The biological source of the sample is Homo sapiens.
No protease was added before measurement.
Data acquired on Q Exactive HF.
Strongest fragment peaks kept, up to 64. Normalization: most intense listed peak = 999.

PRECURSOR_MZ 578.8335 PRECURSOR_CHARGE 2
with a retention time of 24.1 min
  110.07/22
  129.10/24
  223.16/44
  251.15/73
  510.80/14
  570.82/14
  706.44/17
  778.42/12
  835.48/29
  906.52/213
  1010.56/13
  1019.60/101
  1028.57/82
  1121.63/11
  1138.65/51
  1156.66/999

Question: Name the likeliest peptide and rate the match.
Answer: HLAEKFRQK
P(correct): 99%
Lower-ranked matches: -

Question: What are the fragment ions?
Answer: y5 706.44 | y6 835.48 | y7 906.52 | y8 1019.60 | b2 251.15 | b8 1010.56 | y1-H2O 129.10 | a2 223.16 | p 1156.66 | imm(H) 110.07

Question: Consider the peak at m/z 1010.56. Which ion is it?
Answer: The identity of the m/z 1010.56 peak is b8: the first 8 residues (HLAEKFRQ), charge 1+.

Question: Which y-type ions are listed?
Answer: y5, y6, y7 and y8.